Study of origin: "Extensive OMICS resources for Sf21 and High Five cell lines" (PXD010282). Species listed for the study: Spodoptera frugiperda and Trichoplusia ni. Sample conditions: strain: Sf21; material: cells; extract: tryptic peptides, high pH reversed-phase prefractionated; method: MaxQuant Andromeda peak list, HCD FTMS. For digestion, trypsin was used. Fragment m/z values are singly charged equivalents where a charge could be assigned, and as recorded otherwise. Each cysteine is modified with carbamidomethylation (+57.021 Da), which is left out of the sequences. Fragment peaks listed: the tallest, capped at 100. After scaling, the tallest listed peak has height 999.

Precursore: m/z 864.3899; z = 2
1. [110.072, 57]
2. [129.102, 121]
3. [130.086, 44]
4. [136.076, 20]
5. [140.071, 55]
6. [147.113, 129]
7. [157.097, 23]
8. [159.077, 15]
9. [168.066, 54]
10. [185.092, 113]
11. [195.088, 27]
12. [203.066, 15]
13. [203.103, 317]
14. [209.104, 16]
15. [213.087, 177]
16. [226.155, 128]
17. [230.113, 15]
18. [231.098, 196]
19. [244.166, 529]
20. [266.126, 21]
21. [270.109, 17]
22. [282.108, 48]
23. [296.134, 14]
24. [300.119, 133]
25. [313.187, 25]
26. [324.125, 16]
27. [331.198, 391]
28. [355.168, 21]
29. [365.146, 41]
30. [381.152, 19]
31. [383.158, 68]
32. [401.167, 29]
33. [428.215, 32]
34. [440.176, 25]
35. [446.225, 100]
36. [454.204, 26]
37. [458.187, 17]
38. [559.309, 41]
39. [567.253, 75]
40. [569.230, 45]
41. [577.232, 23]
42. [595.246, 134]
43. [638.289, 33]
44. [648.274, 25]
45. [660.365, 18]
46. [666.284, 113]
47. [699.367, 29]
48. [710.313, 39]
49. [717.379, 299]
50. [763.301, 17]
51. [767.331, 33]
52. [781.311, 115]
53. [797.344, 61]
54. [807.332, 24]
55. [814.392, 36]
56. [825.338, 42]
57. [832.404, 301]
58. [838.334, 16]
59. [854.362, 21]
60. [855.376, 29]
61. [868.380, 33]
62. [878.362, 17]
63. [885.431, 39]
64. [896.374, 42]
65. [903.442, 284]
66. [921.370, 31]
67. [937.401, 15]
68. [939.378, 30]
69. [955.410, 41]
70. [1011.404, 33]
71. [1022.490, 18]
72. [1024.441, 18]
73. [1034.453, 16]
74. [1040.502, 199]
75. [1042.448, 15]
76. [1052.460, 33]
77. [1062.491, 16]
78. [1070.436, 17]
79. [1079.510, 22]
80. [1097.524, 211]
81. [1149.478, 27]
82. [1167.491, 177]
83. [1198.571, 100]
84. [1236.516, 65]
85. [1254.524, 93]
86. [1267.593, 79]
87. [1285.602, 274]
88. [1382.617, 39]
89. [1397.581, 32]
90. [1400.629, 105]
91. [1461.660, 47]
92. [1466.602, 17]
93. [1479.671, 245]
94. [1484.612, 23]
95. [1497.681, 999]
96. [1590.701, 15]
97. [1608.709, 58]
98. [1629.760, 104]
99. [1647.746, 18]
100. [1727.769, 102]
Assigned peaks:
y1	147.113
y2	244.166
y3	331.198
y4	446.225
y5	559.309
y7	717.379
y8	832.404
y9	903.442
y10	1040.502
y11	1097.524
y12	1198.571
y13	1285.602
y14	1400.629
y15	1497.681
b2	231.098
b8	825.338
b9	896.374
b10	1011.404
b14	1397.581
b15	1484.612
y1-H2O	129.102
y1-NH3	130.086
y2-H2O	226.155
y3-H2O	313.187
y4-H2O	428.215
y7-H2O	699.367
y8-H2O	814.392
y9-H2O	885.431
y10-H2O	1022.490
y11-H2O	1079.510
y13-H2O	1267.593
y14-H2O	1382.617
y15-H2O	1479.671
y16-H2O	1608.709
b2-H2O	213.087
b8-H2O	807.332
b9-H2O	878.362
b15-H2O	1466.602
a2	203.103
a8	797.344
a9	868.380
precursor	1727.769
int. SP-CO	157.097
int. TG	159.077
int. SP	185.092
int. GH	195.088
int. DS	203.066
int. HA	209.104
int. GHA	266.126
int. PDS-H2O	282.108
int. TGH	296.134
int. PDS	300.119
int. GHAN[Deamidated]	381.152
int. PDST	401.167
int. PDSTG	458.187
int. PDSTGH	595.246
imm. H	110.072
What it could be:
#1 TEPDSTGHAN[Deamidated]GTIDSPK | 0.99
Mods: deamidation on N10 | Formula: C70H110N20O31 | Theoretical neutral mass: 1726.7646 Da | Matched intensity: 79% | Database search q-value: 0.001 | Residues the ladder does not order: T1-E2, G11-T12